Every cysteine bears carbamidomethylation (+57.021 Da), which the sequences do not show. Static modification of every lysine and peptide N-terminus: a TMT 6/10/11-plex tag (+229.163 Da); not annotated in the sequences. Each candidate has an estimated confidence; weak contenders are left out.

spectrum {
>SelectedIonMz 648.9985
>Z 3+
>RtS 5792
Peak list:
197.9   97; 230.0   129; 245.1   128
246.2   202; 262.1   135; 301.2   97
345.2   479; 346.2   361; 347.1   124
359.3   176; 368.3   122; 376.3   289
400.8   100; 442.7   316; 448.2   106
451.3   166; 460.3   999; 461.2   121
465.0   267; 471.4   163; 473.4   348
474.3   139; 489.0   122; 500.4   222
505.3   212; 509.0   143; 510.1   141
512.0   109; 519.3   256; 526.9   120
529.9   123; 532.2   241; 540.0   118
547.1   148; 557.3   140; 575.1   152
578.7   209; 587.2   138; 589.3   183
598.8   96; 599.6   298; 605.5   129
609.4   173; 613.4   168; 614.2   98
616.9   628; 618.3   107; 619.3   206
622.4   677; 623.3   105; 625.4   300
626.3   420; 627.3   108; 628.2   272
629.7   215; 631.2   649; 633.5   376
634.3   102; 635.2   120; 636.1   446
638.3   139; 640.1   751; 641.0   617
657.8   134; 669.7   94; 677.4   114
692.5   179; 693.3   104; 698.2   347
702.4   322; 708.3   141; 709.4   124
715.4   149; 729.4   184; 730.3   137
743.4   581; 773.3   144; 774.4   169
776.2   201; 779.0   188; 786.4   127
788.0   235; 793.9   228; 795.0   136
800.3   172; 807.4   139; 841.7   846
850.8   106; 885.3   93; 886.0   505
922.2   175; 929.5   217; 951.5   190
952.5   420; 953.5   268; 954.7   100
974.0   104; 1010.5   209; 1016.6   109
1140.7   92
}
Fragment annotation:
ion	m/z
y4+	460.3
b13-H2O++	841.7
b9++	622.4
b11++	743.4
b14++	886.0
y6+	702.4
b12++	793.9
b6+	929.5
y2+	246.2
b4+	729.4
y3+	359.3
y8++	451.3
b2+	471.4
y7+	773.3
y9++	509.0
y4+ iso1	461.2
y9+	1016.6
First choice: QIEEAEDQANQTLAR [0.90]
Mods: only the fixed ones; Theoretical neutral mass: 1943.9751 Da; Mass error: -0.8 ppm; Backbone bonds with an ion: 10 of 14; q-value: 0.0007; Source protein: Putative uncharacterized protein MYH16 (MYH16, Q9H6N6); Residues: 1044-1058

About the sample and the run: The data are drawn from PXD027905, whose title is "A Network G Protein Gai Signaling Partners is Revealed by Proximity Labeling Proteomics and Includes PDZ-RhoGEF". Sample: Homo sapiens. Proteins were proteolysed with trypsin. Spectra from Orbitrap Fusion, fragmentation method CID. The fragment scans are low resolution (about ±0.5 m/z).